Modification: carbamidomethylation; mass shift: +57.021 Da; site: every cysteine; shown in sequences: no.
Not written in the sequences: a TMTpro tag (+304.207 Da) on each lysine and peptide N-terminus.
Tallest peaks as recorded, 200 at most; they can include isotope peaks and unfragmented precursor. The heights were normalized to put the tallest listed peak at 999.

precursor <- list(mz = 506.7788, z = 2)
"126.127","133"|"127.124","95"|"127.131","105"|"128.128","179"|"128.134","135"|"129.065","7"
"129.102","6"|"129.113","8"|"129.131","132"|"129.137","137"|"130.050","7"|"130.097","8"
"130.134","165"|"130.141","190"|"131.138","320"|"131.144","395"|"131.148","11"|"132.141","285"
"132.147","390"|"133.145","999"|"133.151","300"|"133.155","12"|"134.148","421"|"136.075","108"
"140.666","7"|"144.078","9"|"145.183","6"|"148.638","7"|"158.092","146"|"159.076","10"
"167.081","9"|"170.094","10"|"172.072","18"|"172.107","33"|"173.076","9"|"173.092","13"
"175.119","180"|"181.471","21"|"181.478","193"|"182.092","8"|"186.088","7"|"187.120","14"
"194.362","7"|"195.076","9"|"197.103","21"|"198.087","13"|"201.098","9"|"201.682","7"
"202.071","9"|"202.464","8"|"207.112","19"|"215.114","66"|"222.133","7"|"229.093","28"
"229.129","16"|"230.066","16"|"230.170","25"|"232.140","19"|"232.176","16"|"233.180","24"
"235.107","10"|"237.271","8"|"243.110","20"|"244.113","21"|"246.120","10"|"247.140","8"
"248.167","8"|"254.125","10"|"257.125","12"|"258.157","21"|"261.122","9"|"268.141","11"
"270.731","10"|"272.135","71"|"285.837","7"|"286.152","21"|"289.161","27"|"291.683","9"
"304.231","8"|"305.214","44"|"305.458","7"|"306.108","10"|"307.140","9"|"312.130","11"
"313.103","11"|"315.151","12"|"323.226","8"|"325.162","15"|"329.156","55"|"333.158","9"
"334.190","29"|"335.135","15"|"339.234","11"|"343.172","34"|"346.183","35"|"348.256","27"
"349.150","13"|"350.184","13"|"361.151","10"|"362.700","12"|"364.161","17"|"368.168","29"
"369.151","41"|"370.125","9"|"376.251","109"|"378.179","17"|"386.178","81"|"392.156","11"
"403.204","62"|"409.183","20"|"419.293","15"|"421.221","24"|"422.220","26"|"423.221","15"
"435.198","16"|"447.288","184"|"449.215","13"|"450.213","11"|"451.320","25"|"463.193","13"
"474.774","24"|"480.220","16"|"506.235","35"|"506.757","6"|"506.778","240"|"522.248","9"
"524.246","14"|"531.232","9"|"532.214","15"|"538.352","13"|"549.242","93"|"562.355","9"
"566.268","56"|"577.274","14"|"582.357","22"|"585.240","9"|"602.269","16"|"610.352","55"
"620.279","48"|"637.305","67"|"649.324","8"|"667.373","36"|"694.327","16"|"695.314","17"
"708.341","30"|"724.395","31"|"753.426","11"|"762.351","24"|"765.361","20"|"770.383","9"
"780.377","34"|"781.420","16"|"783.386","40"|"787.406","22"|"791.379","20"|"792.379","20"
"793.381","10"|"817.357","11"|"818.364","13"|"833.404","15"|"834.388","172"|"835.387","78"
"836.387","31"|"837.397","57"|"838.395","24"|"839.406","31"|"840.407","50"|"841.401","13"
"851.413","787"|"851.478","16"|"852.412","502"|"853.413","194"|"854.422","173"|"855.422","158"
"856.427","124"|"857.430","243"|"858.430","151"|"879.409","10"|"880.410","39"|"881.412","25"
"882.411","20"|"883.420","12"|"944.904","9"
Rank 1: AAYGGGGR
ID confidence: 99%
Modified residues: only the fixed ones
Elemental formula: C37[13C]7H70N12[15N]2O13
Calculated mass: 1011.5422 Da
Intensity explained: 58%
Bond coverage: 7 of 7
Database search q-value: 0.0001
Precursor neutral mass: 1011.543 Da
Order taken from the database: none
Annotated peaks: 175.119: y1 +R, 232.140: y2 +G, 289.161: y3 +G, 346.183: y4 +G, 403.204: y5 +G, 566.268: y6 +Y, 637.305: y7 +A, 376.251: b1 +A, 447.288: b2 +A, 610.352: b3 +Y, 667.373: b4 +G, 724.395: b5 +G, 781.420: b6 +G, 158.092: y1-NH3, 215.114: y2-NH3, 272.135: y3-NH3, 329.156: y4-NH3, 386.178: y5-NH3, 549.242: y6-NH3, 620.279: y7-NH3, 348.256: a1, 419.293: a2, 582.357: a3, 753.426: a6, 506.778: precursor++, 172.072: internal GGG, 229.093: internal GGGG, 335.135: internal YGGG, 349.150: internal AYGG, 129.113: imm R, 136.075: imm Y, 305.214: intact tag, 126.127: reporter ion, 127.124: reporter ion, 127.131: reporter ion, 128.128: reporter ion, 128.134: reporter ion, 129.131: reporter ion, 129.137: reporter ion, 130.134: reporter ion, 130.141: reporter ion, 131.138: reporter ion, 131.144: reporter ion, 131.148: reporter ion, 132.141: reporter ion, 132.147: reporter ion, 133.145: reporter ion, 133.151: reporter ion, 133.155: reporter ion, 134.148: reporter ion

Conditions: The study's record names Homo sapiens and Mus musculus. Conditions of this sample: run type: fraction series; material: hippocampus; tmt channels: wild type and Crbn knockout mice (4 each); fraction: 7. The enzyme used for digestion was trypsin. Fragmentation was carried out by HCD, with Orbitrap Eclipse as the instrument.